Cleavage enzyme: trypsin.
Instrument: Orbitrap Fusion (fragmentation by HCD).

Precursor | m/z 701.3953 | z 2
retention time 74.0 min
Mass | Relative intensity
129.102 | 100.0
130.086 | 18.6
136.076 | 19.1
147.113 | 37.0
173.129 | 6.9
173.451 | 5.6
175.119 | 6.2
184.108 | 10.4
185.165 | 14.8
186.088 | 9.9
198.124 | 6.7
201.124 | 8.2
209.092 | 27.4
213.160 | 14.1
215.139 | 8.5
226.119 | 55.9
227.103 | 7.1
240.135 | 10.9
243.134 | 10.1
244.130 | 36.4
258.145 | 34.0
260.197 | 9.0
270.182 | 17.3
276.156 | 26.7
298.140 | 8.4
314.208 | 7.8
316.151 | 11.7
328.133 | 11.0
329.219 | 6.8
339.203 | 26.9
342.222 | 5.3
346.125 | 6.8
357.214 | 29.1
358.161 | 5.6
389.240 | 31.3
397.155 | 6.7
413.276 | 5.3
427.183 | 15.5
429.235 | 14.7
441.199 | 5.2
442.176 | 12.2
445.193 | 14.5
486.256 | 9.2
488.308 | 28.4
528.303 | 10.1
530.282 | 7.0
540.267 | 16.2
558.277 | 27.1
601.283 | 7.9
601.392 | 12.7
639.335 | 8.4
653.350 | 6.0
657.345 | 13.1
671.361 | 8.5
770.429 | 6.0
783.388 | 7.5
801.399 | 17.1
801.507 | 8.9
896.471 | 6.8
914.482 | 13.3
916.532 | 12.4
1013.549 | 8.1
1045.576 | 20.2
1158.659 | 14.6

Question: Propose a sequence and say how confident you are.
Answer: DKLEDTVIVIEK (prob. 99%)

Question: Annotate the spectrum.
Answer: 129.102 -> y1-H2O, 130.086 -> y1-NH3, 147.113 -> y1, 173.129 -> internal TV-CO, 185.165 -> internal VI-CO, 201.124 -> internal TV, 213.160 -> internal VI, 215.139 -> internal LE-CO, 226.119 -> b2-H2O, 227.103 -> b2-NH3, 243.134 -> internal LE, 244.130 -> b2, 258.145 -> y2-H2O, 276.156 -> y2, 298.140 -> internal DTV-H2O, 314.208 -> internal TVI, 316.151 -> internal DTV, 329.219 -> a3, 339.203 -> b3-H2O, 342.222 -> y6-NH3++, 346.125 -> internal EDT, 357.214 -> b3, 358.161 -> internal LED, 389.240 -> y3, 413.276 -> internal TVIV, 429.235 -> internal DTVI, 445.193 -> internal EDTV, 486.256 -> b4, 488.308 -> y4, 601.283 -> b5, 601.392 -> y5, 783.388 -> b7-H2O, 801.399 -> b7, 801.507 -> y7, 896.471 -> b8-H2O, 914.482 -> b8, 916.532 -> y8, 1013.549 -> b9, 1045.576 -> y9, 1158.659 -> y10